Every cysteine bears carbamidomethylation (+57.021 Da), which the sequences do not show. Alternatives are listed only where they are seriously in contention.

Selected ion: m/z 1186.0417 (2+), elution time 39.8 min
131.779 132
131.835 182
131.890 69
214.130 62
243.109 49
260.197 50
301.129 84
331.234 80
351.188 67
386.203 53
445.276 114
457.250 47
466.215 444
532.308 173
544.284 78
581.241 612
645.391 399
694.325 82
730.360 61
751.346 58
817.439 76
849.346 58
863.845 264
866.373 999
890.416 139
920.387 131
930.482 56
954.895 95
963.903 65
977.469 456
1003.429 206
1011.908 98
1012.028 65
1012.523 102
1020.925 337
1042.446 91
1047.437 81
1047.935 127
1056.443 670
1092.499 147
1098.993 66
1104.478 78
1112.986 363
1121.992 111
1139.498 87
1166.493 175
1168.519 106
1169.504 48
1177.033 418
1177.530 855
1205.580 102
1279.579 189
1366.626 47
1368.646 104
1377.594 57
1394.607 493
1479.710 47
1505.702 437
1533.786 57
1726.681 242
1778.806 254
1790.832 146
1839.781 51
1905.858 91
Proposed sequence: RGHDDLGDHYLDCGDLSNALK (secure)
PTMs: only the fixed ones | Elemental formula: C98H151N31O36S | Mass error: +1.3 ppm | Cleavages seen: 18 of 20
Annotation: y2 (260.197), y3 (331.234), y4 (445.276), y5 (532.308), y6 (645.391), y8 (817.439), y9 (977.469), y10 (1092.499), y11 (1205.580), y12 (1368.646), y13 (1505.702), y16 (1790.832), y17 (1905.858), b2 (214.130), b3 (351.188), b4 (466.215), b5 (581.241), b6 (694.325), b7 (751.346), b8 (866.373), b9 (1003.429), b10 (1166.493), b11 (1279.579), b12 (1394.607), b15 (1726.681), b15++ (863.845), b16 (1839.781), b16++ (920.387), b17++ (963.903), b18++ (1020.925), b19++ (1056.443), b20++ (1112.986), b8-NH3 (849.346), b17-H2O++ (954.895), b19-H2O++ (1047.437), b19-NH3++ (1047.935), b20-NH3++ (1104.478), prec-H2O++ (1177.033), prec-NH3++ (1177.530), int. HY (301.129), int. LSNA (386.203)

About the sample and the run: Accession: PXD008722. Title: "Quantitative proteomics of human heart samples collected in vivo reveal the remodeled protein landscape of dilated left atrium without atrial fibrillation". Species: Homo sapiens. Sample conditions: material: right atrium biopsy; clinical group: mitral valve regurgitation; fraction: 4. Digest: trypsin. Mass spectrometer: Q Exactive. Fragmentation method: HCD.